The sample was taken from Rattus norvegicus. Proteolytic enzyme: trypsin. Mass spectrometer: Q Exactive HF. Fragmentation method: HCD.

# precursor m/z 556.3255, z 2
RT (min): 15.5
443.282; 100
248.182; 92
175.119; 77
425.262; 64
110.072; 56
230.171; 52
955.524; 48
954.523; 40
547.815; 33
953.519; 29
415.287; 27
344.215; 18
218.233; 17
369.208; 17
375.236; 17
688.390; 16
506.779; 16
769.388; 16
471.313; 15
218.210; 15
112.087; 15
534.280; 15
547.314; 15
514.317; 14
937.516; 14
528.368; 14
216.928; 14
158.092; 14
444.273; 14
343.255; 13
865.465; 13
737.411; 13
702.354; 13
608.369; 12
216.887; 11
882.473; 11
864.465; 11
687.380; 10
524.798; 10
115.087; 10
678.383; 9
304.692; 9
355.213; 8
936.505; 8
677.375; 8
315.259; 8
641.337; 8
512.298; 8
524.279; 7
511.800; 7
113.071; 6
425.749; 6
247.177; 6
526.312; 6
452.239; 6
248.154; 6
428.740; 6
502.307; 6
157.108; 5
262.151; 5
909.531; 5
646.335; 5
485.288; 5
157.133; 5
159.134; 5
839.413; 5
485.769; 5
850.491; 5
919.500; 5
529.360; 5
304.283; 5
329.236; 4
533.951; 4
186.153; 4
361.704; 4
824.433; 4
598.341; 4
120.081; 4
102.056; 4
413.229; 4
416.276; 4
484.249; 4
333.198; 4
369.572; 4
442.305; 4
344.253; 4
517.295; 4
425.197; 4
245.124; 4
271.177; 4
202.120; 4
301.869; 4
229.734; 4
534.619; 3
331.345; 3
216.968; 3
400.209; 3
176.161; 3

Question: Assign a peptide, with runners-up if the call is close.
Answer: (+229.16)-LQHELSR, probability 98%

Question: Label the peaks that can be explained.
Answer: y1+ +R at 175.12; y2+ +S at 262.15; y3+ +L at 375.24; y5+ +HE at 641.34; y6+ +Q at 769.39; b1+ +(+229.16)-L at 343.26; b2+ +Q at 471.31; b3+ +H at 608.37; b4+ +E at 737.41; b4++ at 369.21; b5+ +L at 850.49; b5++ at 425.75; b6+ +S at 937.52; y1-H2O+ at 157.11; y1-NH3+ at 158.09; y2-NH3+ at 245.12; a1+ at 315.26; a6+ at 909.53; precursor-H2O++ at 547.31; precursor-NH3++ at 547.82; immonium E at 102.06; immonium H at 110.07; immonium R-NH3 at 112.09; cleaved tag at 230.17

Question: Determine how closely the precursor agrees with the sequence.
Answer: The deviation from the calculated m/z of 556.3247 is +1.4 ppm.

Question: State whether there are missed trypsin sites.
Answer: It has none.

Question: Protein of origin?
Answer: Golgin subfamily A member 4 (Golga4, Q5U4E6), residues 502 to 508.